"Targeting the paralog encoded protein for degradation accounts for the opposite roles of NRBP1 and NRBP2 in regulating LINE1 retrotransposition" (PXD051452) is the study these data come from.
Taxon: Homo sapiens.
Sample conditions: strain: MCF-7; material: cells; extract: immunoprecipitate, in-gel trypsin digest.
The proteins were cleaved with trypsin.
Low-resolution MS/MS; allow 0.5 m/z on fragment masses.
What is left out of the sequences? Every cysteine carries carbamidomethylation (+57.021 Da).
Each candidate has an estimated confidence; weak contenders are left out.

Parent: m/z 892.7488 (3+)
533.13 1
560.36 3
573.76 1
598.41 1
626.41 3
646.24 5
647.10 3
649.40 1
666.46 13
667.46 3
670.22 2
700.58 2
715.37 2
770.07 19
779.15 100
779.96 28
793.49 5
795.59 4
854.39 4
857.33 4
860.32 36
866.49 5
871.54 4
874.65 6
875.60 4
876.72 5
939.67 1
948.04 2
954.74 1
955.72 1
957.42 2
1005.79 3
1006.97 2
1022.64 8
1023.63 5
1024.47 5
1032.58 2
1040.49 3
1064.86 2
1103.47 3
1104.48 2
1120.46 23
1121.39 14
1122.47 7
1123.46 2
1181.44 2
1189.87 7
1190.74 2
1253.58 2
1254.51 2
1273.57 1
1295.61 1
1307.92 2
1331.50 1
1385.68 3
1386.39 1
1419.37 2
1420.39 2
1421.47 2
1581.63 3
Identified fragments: 560.36: b11-H3PO4++, 666.46: y5, 667.46: y5 isotope, 770.07: y15-H2O++, 779.15: y15++, 793.49: y22+++, 860.32: precursor-H3PO4+++, 957.42: b20-H3PO4++, 1022.64: b10-H3PO4, 1103.47: b10-NH3, 1104.48: b10-NH3 isotope, 1120.46: b10, 1121.39: b10 isotope, 1189.87: y22++, 1385.68: b13
Leading candidate: NLAPHHAS[Phospho]PDPPAPPASASDPHREK
Confidence in the match: 75%